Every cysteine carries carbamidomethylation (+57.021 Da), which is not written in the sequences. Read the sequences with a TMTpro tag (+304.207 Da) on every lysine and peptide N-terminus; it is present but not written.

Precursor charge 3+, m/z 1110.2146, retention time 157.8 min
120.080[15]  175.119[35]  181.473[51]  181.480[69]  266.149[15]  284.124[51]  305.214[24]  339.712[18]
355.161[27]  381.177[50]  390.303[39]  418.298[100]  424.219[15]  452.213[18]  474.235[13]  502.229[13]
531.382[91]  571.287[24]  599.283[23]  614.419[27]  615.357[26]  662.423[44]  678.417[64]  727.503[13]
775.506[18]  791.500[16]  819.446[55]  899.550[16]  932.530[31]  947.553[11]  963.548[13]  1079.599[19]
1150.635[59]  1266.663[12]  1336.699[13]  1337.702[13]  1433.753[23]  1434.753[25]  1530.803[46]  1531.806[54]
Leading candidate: IIM(ox)IGDGATDMEACPPADAFIGFGGNVIR
Match probability: 0.55
Next best: IIMIGDGATDM(ox)EACPPADAFIGFGGNVIR (prob. 0.45)
Same sequence; the site is what is uncertain.
Observed mass: 3327.622 Da
Annotation (first sequence): 175.119: y1 | 615.357: y6 | 819.446: y8 | 932.530: y9 | 1079.599: y10 | 1150.635: y11 | 1336.699: y13 | 1433.753: y14 | 1530.803: y15 | 418.298: b1 | 531.382: b2 | 678.417: b3 | 791.500: b4 | 963.548: b6 | 614.419: b3-64 | 727.503: b4-64 | 899.550: b6-64 | 390.303: a1 | 266.149: int PPA | 284.124: int PAD | 355.161: int PADA | 381.177: int PPAD | 452.213: int PPADA | 502.229: int PADAF | 599.283: int PPADAF | 120.080: imm(F) | 305.214: cleaved tag | 1337.702: y13 M+1 | 1434.753: y14 M+1 | 1531.806: y15 M+1

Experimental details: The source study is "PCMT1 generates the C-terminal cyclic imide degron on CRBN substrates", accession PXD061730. Organisms in this study: Homo sapiens and Mus musculus. The sample: run type: fraction series; material: hippocampus; tmt channels: wild type and Crbn knockout mice (4 each); fraction: 14. Enzymatic digestion was performed using trypsin. Which instrument and fragmentation? Orbitrap Eclipse and HCD.